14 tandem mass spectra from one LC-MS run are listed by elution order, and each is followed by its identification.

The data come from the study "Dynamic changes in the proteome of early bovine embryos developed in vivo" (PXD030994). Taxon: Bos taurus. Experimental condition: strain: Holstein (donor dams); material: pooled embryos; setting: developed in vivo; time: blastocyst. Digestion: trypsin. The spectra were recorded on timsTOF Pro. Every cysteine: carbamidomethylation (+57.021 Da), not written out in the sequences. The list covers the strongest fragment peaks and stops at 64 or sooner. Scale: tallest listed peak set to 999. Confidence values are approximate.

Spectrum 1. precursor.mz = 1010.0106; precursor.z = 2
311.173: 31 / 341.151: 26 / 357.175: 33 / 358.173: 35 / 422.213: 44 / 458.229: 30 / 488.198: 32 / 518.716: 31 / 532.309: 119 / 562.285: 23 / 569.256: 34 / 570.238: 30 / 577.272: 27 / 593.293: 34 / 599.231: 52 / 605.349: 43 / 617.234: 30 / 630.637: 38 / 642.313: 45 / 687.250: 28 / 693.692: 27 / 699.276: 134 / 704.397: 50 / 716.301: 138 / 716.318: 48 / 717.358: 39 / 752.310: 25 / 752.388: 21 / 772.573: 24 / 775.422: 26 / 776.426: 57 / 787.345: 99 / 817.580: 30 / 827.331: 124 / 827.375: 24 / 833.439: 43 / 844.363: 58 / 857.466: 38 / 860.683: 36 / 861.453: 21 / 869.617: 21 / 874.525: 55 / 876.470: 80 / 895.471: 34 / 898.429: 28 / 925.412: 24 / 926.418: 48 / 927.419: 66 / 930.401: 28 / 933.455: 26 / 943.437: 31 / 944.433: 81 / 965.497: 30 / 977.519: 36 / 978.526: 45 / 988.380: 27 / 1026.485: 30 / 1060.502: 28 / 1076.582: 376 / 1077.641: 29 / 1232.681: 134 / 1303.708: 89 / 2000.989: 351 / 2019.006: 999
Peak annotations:
357.18	b3
458.23	b4
532.31	y5
569.26	b5-H2O
570.24	b5-NH3
699.28	b6-NH3
704.40	y7
716.32	b6
775.42	y8
787.35	b7
827.33	b8-NH3
844.36	b8
876.47	y9
925.41	b9-H2O
926.42	b9-NH3
943.44	b9
977.52	y10
1076.58	y11
1232.68	y13
1303.71	y14
2019.01	p
Proposed sequence: QVETEEAGVVTTATASANLK (very strong)
Chemical formula: C84H143N23O34; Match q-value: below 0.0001; From protein: PC4 and SFRS1-interacting protein (PSIP1, Q8MJG1); Organism: Bos taurus; Stretches of unproven order: Q1-E3, T14-A15, S16-K20

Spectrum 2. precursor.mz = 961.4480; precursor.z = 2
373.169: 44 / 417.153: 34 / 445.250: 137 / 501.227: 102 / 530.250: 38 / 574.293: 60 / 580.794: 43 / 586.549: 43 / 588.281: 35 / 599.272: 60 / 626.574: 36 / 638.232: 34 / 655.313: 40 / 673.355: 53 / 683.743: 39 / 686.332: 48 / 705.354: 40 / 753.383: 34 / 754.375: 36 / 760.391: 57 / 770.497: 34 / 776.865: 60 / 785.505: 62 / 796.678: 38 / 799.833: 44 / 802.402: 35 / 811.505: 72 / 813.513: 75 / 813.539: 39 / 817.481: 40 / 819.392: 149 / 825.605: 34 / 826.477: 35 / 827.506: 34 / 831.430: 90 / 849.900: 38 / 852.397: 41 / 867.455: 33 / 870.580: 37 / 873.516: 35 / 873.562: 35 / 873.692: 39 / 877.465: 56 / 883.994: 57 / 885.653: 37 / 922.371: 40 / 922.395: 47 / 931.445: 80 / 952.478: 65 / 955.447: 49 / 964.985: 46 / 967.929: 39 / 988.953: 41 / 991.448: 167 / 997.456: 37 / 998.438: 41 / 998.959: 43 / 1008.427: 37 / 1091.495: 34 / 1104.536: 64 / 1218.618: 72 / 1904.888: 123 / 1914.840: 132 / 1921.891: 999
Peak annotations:
373.17	b4
445.25	y4
501.23	b5
574.29	y5
673.36	y6
760.39	y7
831.43	y8
867.46	b9-CH4SO
931.45	b9
991.45	y9
1091.50	b10
1104.54	y10
1921.89	p
Proposed sequence: GVESQGM[Oxidation]LLCASVEGVNR (very strong)
Chemical formula: C77H132N24O29S2; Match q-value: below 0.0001; Stretches of unproven order: G1-S4, G6-L8, G15-R18

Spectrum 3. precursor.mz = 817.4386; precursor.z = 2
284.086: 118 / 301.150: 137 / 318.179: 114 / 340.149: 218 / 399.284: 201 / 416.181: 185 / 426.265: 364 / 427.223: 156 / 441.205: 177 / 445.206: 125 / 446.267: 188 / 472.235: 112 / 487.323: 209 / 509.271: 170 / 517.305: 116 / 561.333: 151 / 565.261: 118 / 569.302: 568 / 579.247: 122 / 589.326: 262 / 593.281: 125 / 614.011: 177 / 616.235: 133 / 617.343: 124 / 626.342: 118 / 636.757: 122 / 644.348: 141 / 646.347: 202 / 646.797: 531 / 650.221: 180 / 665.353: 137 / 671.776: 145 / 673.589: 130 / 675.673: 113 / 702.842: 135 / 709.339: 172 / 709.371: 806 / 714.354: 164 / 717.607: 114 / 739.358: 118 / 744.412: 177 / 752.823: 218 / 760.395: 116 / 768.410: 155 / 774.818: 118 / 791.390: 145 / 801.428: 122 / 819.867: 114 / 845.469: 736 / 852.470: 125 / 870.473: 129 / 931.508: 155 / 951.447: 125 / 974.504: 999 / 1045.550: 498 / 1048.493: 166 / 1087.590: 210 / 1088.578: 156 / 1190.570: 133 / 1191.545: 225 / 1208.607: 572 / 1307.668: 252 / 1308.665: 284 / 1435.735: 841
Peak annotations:
426.27	b4
472.24	internal-TQEI
487.32	y4
561.33	a5
589.33	b5
709.37	y12-H2O^2
744.41	y6
845.47	y7
974.50	y8
1045.55	y9
1190.57	y10-H2O
1208.61	y10
1307.67	y11
1308.67	y11 isotope
1435.74	y12
Proposed sequence: VVQVYAETQEINLK (very strong)
Chemical formula: C73H120N18O24; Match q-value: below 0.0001; From protein: E3 ubiquitin-protein ligase TRIM33 (TRIM33, A0A3Q1LXW0); Organism: Bos taurus; Stretches of unproven order: Q9-E10, I11-K14

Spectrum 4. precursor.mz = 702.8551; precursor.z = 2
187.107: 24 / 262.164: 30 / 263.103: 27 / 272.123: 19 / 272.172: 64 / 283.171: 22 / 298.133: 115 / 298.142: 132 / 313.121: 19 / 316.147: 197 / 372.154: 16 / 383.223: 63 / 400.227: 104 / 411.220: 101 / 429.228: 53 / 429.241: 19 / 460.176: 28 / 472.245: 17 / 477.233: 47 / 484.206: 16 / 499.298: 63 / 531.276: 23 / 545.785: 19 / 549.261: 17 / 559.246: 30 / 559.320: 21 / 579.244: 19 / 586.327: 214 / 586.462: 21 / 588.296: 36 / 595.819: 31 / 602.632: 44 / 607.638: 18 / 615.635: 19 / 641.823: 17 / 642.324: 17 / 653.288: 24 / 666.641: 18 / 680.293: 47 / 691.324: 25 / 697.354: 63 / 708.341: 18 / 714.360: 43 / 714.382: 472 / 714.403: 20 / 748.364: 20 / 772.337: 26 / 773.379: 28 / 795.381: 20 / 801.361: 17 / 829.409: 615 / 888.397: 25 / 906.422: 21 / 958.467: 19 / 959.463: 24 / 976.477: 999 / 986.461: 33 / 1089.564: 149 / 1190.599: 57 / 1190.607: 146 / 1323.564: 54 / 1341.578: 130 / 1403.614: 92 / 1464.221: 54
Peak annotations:
187.11	a2
272.17	y2
298.14	b3-H2O
316.15	b3
400.23	y3
411.22	b4-H2O
429.23	b4
477.23	internal-TIFD
499.30	y4
586.33	y5
691.32	b6
697.35	y6-NH3
714.38	y6
801.36	b7-H2O
829.41	y7
888.40	b8-H2O
906.42	b8
958.47	y8-H2O
959.46	y8-NH3
976.48	y8
1089.56	y9
1190.61	y10
Proposed sequence: DVTIFDQSVQPR (very strong)
Chemical formula: C61H97N17O21; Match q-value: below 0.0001; From protein: Low-density lipoprotein receptor-related protein 2 (LRP2, F1N6H1); Organism: Bos taurus; Stretches of unproven order: D1-V2, P11-R12

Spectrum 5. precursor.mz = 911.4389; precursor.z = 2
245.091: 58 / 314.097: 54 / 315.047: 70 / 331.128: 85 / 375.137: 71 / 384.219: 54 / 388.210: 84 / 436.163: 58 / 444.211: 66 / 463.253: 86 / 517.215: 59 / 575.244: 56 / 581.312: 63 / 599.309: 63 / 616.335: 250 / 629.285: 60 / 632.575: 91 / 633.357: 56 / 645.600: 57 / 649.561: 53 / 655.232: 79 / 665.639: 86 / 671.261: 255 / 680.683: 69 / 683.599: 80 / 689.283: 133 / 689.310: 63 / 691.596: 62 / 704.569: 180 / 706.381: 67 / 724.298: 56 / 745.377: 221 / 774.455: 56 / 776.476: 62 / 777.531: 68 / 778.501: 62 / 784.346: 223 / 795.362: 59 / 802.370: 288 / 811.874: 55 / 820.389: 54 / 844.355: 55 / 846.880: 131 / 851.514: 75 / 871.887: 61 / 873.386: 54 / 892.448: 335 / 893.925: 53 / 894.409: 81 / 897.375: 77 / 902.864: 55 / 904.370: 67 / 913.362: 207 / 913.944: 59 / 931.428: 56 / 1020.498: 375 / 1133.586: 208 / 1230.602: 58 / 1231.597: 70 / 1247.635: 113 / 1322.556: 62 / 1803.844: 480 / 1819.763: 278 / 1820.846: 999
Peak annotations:
444.21	b4
575.24	b5
599.31	y5-NH3
616.34	y5
689.28	b6
745.38	y6
784.35	b7-H2O
802.37	b7
892.45	y7
1020.50	y8
1133.59	y9
1230.60	y10-NH3
1231.60	y10-NH3 isotope
1247.64	y10
Proposed sequence: ISENMNLQFENQLNK (very strong)
Chemical formula: C77H124N22O27S; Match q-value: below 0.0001; From protein: Cell division cycle and apoptosis regulator protein 1 (CCAR1, Q17R04); Organism: Bos taurus; Stretches of unproven order: I1-N4, N11-K15

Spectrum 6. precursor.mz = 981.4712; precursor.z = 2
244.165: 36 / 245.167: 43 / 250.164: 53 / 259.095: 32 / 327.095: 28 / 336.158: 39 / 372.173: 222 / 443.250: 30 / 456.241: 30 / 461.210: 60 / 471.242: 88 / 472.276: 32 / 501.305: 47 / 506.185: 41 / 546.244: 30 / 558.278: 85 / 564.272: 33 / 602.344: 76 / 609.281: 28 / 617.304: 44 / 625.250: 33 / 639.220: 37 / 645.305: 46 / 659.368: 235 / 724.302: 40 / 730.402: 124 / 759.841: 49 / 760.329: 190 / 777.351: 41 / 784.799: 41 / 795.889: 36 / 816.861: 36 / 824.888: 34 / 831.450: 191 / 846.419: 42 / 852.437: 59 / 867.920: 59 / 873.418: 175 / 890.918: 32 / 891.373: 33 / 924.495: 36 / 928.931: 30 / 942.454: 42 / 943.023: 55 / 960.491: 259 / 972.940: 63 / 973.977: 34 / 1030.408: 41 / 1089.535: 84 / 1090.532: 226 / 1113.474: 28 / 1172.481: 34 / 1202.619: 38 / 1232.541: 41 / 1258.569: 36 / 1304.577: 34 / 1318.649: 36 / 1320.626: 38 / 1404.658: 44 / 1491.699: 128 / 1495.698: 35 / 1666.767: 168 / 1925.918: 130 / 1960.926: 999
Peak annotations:
244.17	y2
259.10	b2
372.17	b3
443.25	a4
471.24	b4
501.31	y5
558.28	b5
602.34	y6
645.31	b6
659.37	y7
730.40	y8
760.33	b7
795.89	y16^2
831.45	y9
852.44	y17^2
873.42	b8
960.49	y10
1089.54	y11
1113.47	b10-H2O
1202.62	y12
1232.54	b11
1404.66	y14
1491.70	y15
Proposed sequence: EELVSSDLEETAGTGSLPK (very strong)
Chemical formula: C82H136N20O35; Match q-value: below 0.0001; From protein: Nucleolar protein 56 (NOP56, Q3SZ63); Organism: Bos taurus; Stretches of unproven order: G15-L17, P18-K19

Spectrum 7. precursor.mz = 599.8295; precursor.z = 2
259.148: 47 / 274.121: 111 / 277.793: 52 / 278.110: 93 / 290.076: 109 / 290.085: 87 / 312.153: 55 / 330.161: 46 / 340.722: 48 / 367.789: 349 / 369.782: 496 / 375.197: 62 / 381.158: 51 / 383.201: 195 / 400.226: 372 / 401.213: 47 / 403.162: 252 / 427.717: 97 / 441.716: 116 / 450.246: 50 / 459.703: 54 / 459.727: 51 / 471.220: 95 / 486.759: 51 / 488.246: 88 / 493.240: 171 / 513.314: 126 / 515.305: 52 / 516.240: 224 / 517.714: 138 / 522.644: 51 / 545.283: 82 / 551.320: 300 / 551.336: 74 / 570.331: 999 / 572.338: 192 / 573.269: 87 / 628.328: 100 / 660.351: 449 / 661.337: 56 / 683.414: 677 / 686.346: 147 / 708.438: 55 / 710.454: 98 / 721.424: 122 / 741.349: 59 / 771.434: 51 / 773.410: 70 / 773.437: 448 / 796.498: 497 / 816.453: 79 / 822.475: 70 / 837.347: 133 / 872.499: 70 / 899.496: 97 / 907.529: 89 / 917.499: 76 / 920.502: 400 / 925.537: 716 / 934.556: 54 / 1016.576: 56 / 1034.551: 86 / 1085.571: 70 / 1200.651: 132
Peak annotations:
274.12	b2
290.08	internal-CE
383.20	y4-NH3
400.23	y4
403.16	b3
488.25	a4
513.31	y5
516.24	b4
570.33	y6
683.41	y7
686.35	b6
796.50	y8
907.53	y9-H2O
925.54	y9
1085.57	y10
Proposed sequence: LCELLGLPGAR (very strong)
Chemical formula: C52H91N15O15S; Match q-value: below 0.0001; From protein: Octanoyl-[acyl-carrier-protein]:protein N-octanoyltransferase LIPT2, mitochondrial (LIPT2, E1BI46); Organism: Bos taurus; Stretches of unproven order: P8-R11
Probably co-isolated: YNFIADVVEK (2+), giving b2 278.11, y6 660.35, y7 773.44, y8 920.50, y9 1034.55

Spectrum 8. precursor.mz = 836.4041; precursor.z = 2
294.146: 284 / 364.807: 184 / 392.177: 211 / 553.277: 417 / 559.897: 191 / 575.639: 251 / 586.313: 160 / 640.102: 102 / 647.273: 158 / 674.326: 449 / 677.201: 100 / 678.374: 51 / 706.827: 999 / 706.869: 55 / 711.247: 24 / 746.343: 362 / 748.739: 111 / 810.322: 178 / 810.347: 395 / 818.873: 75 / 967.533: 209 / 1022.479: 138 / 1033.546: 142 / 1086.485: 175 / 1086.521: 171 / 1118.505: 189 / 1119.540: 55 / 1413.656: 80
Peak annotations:
294.15	y2
586.31	b5
647.27	y5
746.34	y6-CH4SO
810.35	y6
1086.49	y8
Proposed sequence: FIPDIYIYTDHM[Oxidation]K (strong)
Chemical formula: C79H114N16O22S; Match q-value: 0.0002; From protein: RNA 3'-terminal phosphate cyclase-like protein (RCL1, Q2KHX8); Organism: Bos taurus; Stretches of unproven order: F1-I5, Y6-I7, T9-H11, M12-K13

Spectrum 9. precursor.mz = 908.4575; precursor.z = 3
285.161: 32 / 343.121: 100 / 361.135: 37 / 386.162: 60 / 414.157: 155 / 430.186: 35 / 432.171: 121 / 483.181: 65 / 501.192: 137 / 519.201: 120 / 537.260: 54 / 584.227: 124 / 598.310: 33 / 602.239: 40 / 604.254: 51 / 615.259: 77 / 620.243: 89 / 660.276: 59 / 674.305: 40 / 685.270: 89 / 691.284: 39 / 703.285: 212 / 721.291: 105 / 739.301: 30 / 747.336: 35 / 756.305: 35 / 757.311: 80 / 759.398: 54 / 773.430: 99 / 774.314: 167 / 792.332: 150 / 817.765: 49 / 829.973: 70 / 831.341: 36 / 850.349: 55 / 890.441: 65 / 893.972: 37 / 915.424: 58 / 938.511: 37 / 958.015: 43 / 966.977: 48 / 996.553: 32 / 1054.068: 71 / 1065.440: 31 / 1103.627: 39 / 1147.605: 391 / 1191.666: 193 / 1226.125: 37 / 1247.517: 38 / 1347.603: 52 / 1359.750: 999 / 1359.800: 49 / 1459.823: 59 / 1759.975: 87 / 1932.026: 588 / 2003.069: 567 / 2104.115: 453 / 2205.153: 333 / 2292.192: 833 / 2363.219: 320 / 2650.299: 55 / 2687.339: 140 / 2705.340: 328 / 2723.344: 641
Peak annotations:
343.12	b4-H2O
361.14	b4
414.16	b5-H2O
432.17	b5
501.19	b6-H2O
519.20	b6
602.24	b7-H2O
620.24	b7
703.29	b8-H2O
721.29	b8
773.43	y14^2
774.31	b9-H2O
792.33	b9
829.97	y15^2
831.34	b10-H2O
958.02	y18-NH3^2
1065.44	b12
1191.67	y10
1247.52	b14-H2O
1359.75	y12
1759.98	y16
1932.03	y18
2003.07	y19
2104.12	y20
2205.15	y21
2292.19	y22
2363.22	y23
2723.34	p
Proposed sequence: GDTSASTTAGDTLSVPAPVVQHEELIK (strong)
Chemical formula: C116H191N31O44; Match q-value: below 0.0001; From protein: MICOS complex subunit MIC60 (IMMT, F1MXX0); Organism: Bos taurus; Stretches of unproven order: G1-S4, G10-D11, S14-V15, P16-A17, P18-K27

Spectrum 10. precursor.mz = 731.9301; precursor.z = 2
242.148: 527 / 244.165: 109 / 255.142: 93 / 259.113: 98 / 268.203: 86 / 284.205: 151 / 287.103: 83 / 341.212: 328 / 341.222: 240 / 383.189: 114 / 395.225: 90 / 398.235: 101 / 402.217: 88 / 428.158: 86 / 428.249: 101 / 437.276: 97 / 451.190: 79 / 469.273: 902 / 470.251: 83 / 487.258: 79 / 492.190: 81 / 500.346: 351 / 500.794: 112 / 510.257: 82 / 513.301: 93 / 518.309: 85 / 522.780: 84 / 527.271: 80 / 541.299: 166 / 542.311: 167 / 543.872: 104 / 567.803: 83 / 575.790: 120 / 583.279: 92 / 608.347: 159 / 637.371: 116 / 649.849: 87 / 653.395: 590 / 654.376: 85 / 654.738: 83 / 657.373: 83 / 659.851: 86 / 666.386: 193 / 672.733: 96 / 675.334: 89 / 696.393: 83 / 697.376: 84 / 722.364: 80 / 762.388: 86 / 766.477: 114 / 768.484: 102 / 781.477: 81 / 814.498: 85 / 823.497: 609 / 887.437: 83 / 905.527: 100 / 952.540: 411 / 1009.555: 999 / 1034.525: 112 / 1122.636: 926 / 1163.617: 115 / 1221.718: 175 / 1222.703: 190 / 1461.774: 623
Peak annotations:
242.15	b2
244.17	y2
341.22	b3
398.24	internal-QVLG
437.28	b4-NH3
469.27	y4
653.40	y6
666.39	y13-H2O^2
697.38	b7
766.48	y7
823.50	y8
905.53	b9-H2O
952.54	y9
1009.56	y10
1122.64	y11
1221.72	y12
Proposed sequence: LQVLGEGLLAPQPK (very strong)
Chemical formula: C67H115N17O19; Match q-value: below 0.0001; From protein: Leucine rich alpha-2-glycoprotein 1 (LRG1, A0AAA9TBW3); Organism: Bos taurus; Stretches of unproven order: L1-Q2, L9-A10, P11-Q12, P13-K14

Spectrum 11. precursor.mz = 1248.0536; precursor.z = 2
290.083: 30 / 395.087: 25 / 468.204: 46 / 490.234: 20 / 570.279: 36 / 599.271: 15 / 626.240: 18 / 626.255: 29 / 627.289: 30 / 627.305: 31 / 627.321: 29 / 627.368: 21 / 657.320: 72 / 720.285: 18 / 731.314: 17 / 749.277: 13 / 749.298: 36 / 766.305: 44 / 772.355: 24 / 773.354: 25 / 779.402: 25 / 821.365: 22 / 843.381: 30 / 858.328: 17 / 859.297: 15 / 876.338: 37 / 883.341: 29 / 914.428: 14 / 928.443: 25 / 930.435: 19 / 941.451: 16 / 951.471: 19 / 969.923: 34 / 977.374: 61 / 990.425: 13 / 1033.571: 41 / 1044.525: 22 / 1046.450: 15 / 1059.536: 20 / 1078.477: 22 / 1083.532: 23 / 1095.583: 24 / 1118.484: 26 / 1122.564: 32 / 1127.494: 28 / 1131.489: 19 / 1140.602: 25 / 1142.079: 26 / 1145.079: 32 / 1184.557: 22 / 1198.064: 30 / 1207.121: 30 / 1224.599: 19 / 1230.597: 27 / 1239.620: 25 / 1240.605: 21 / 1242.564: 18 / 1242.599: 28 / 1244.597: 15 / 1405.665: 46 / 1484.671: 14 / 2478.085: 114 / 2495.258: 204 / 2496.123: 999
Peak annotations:
468.20	b4-H2O
657.32	y5
772.36	y6
843.38	y7
858.33	b7-H2O
859.30	b7-NH3
876.34	b7
914.43	y8
977.37	b8
1118.48	y19-NH3^2
1224.60	y11-H2O
1242.60	y11
1405.67	y12
Proposed sequence: EIQDDM[Oxidation]QTLYINTAADSFEFK (strong)
Chemical formula: C109H163N25O40S; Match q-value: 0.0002; From protein: Structural maintenance of chromosomes flexible hinge domain-containing protein 1 (SMCHD1, A0AAA9RTW0); Organism: Bos taurus; Stretches of unproven order: E1-Q7, I11-T13, S17-K21

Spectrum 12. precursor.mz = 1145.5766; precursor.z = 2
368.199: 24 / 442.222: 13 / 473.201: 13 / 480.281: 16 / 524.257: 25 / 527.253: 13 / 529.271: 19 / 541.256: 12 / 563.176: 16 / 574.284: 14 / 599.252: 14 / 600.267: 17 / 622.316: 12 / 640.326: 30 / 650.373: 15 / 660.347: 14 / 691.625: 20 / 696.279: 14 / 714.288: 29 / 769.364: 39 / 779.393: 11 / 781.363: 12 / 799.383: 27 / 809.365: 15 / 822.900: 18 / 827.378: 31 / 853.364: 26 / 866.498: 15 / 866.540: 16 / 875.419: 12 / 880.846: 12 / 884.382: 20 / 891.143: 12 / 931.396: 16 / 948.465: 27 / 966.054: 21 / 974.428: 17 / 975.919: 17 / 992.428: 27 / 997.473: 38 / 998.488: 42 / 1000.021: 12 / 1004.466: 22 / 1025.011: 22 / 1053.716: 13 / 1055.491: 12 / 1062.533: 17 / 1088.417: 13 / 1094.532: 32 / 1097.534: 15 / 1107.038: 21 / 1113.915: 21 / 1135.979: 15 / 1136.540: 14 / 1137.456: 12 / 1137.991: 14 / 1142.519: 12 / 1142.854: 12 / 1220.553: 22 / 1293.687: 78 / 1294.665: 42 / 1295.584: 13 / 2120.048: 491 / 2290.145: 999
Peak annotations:
480.28	y4
541.26	b6
622.32	b7-H2O
640.33	b7
769.36	b8
866.50	y8
884.38	b9
997.47	b10
1094.53	b11
1293.69	y12
2120.05	y20
2290.15	p
Proposed sequence: AVPTGDVEDLPCGLVLSSIGYK (strong)
Chemical formula: C101H164N24O34S; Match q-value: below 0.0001; From protein: NADPH:adrenodoxin oxidoreductase, mitochondrial (FDXR, P08165); Organism: Bos taurus; Stretches of unproven order: A1-V2, P3-D6, C12-L14, V15-S18, I19-K22

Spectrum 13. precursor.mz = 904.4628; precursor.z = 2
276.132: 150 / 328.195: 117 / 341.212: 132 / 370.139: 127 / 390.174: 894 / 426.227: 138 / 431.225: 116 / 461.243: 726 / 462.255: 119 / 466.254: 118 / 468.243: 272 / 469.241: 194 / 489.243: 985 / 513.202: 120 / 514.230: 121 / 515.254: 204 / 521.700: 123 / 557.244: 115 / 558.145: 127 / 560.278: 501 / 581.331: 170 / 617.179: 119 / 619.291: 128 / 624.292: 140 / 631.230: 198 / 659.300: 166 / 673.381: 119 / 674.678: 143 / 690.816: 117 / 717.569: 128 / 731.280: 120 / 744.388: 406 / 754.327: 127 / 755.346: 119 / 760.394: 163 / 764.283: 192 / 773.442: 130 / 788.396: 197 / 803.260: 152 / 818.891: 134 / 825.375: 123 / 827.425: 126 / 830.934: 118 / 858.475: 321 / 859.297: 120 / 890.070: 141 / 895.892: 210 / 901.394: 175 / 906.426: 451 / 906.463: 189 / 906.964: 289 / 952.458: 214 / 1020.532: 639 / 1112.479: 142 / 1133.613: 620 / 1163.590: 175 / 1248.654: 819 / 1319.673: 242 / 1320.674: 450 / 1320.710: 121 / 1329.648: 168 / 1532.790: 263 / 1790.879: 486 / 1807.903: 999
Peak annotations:
276.13	b2
390.17	b3
468.24	y4
489.24	b4
560.28	b5
581.33	y5
744.39	y6
760.39	a7
788.40	b7
830.93	y14^2
1020.53	y8
1133.61	y9
1248.65	y10
1319.67	y11
1532.79	y13
Proposed sequence: FQNVADLYLYLYSAK (very strong)
Chemical formula: C87H126N18O24; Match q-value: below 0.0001; Stretches of unproven order: Y8-L9, Y12-K15

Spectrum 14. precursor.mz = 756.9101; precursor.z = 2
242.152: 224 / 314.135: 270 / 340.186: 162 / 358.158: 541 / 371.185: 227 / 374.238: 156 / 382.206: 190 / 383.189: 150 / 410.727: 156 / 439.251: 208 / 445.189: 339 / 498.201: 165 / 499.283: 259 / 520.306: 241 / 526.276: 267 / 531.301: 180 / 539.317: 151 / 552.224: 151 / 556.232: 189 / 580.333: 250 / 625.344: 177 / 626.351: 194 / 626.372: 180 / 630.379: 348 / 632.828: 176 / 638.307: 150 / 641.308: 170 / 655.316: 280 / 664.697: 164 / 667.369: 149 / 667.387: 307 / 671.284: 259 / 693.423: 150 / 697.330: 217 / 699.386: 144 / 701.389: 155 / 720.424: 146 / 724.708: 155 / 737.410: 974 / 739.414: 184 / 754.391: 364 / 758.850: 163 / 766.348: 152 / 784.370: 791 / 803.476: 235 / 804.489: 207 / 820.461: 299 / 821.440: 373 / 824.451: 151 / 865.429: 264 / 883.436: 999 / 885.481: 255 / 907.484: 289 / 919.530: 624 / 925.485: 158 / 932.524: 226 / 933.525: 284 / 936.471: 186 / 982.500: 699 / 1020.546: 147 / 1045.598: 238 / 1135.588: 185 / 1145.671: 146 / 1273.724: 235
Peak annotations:
314.14	internal-ESP
340.19	internal-PEI
358.16	b3
439.25	internal-PEIV
445.19	b4
630.38	y6
671.28	b6
766.35	b7-H2O
784.37	b7
865.43	b8-H2O
883.44	b8
982.50	b9
Proposed sequence: DIESPEIVVQATVL (strong)
Chemical formula: C67H113N15O24; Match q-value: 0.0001; From protein: Pyridoxal kinase (PDXK, Q0II59); Organism: Bos taurus; Stretches of unproven order: D1-E3, P5-E6, Q10-L14